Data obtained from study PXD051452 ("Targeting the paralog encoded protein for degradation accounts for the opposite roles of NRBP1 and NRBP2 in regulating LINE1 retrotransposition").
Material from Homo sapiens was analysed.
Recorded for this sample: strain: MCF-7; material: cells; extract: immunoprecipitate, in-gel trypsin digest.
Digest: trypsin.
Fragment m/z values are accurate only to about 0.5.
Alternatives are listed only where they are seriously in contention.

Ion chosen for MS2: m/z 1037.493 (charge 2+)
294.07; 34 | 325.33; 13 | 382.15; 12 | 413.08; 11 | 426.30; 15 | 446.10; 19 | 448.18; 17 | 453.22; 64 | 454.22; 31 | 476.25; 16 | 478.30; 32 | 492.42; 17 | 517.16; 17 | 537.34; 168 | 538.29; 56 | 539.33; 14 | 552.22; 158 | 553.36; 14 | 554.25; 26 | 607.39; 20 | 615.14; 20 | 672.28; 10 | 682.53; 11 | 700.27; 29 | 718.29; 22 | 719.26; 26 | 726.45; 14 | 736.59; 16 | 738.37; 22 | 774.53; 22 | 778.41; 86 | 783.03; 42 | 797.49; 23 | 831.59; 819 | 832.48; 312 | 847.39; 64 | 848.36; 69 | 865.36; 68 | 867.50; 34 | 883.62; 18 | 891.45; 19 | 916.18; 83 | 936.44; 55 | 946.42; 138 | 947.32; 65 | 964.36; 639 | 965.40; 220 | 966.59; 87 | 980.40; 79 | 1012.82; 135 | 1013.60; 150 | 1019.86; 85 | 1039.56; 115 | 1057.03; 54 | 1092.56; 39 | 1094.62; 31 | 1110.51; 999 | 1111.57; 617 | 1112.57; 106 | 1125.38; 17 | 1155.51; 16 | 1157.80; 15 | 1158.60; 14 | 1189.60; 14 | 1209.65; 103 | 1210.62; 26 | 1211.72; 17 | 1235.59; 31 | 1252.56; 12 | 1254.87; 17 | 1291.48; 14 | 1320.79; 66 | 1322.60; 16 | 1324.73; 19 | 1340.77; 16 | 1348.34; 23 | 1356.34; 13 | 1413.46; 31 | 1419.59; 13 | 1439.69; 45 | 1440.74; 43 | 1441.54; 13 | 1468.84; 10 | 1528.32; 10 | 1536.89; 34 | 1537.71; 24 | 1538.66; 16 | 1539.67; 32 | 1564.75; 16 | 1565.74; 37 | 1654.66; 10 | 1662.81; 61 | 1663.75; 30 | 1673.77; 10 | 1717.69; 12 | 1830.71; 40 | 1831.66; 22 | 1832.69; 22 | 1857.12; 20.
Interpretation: EGPEPPEEVPPPTT(ph)PPVPK
How sure: probable
Alternative assignments: none in contention
Calculated mass: 2072.9708 Da; Cleavages seen: 8 of 18; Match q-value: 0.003; Taxon: Homo sapiens; Measured neutral mass: 2072.971 Da; Order taken from the database: E1-E4, P12-T14, P15-V17, P18-K19
Peak annotations:
537.34 y(5)
538.29 y(5) isotope
607.39 b(6)
700.27 y(6)-H2O
831.59 y(15) 2+
847.39 b(8)-H2O
848.36 b(8)-NH3
865.36 b(8)
916.18 y(8)
936.44 a(9)
946.42 b(9)-H2O
947.32 b(9)-H2O isotope
964.36 b(9)
965.40 b(9) isotope
1012.82 y(10)-H3PO4
1013.60 y(9)
1092.56 y(10)-H2O
1110.51 y(10)
1111.57 y(10) isotope
1209.65 y(11)
1210.62 y(11) isotope
1320.79 y(12)-H2O
1439.69 b(14)-H3PO4
1440.74 b(14)-H3PO4 isotope
1536.89 b(15)-H3PO4
1830.71 b(17)
1831.66 b(17) isotope